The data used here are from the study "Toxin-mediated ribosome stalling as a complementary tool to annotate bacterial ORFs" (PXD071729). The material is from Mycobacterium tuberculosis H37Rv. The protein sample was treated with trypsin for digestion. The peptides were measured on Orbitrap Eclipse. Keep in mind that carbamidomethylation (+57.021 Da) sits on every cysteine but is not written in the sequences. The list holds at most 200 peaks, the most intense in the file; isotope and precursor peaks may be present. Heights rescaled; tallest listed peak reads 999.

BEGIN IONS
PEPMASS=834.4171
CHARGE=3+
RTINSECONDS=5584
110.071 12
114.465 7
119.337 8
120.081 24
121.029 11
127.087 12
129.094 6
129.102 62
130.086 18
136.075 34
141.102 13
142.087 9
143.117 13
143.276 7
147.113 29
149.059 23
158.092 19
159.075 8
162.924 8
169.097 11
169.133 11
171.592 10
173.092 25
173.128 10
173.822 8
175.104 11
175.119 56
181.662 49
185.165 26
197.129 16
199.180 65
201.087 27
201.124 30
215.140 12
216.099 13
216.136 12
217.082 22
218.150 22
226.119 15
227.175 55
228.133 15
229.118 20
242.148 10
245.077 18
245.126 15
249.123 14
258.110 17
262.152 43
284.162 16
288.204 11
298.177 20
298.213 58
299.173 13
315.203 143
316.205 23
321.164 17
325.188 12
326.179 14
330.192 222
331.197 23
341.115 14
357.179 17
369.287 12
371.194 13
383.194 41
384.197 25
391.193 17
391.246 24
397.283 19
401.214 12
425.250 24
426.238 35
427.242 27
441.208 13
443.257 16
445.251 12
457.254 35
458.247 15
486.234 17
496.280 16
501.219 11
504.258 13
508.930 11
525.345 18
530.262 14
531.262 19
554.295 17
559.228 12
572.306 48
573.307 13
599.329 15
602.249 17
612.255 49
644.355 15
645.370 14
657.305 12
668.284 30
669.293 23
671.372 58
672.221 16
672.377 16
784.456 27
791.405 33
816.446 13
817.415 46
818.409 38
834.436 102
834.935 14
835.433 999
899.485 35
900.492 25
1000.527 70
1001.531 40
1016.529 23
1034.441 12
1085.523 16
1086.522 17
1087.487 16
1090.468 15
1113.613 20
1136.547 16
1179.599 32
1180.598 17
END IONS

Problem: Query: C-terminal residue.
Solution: Lysine, symbol K.

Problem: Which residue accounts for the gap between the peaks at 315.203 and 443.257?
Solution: They sit 128.054 apart, and that matches glutamine (Q) (residue mass 128.059).

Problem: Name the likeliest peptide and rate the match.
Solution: LIAVQENDSDESSLTDLVEQPAK [confident]

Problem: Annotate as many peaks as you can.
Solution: 147.113 (y1+) | 218.150 (y2+) | 315.203 (y3+) | 443.257 (y4+) | 572.306 (y5+) | 671.372 (y6+) | 784.456 (y7+) | 899.485 (y8+) | 1000.527 (y9+) | 1113.613 (y10+) | 227.175 (b2+) | 298.213 (b3+) | 397.283 (b4+) | 525.345 (b5+) | 1085.523 (b10+) | 129.102 (y1-H2O+) | 130.086 (y1-NH3+) | 201.124 (y2-NH3+) | 298.177 (y3-NH3+) | 425.250 (y4-H2O+) | 426.238 (y4-NH3+) | 554.295 (y5-H2O+) | 199.180 (a2+) | 369.287 (a4+) | 299.173 (int. AVQ) | 357.179 (int. VQE) | 316.205 (y3+ 13C) | 573.307 (y5+ 13C) | 672.377 (y6+ 13C) | 900.492 (y8+ 13C) | 1001.531 (y9+ 13C) | 1086.522 (b10+ 13C)

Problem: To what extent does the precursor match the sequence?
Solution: +4.6 ppm, based on a calculated m/z of 834.4133.

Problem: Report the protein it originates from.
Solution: Bacterial proteasome activator (bpa, P9WKX3), residues 24 to 46.

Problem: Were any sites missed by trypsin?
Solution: No.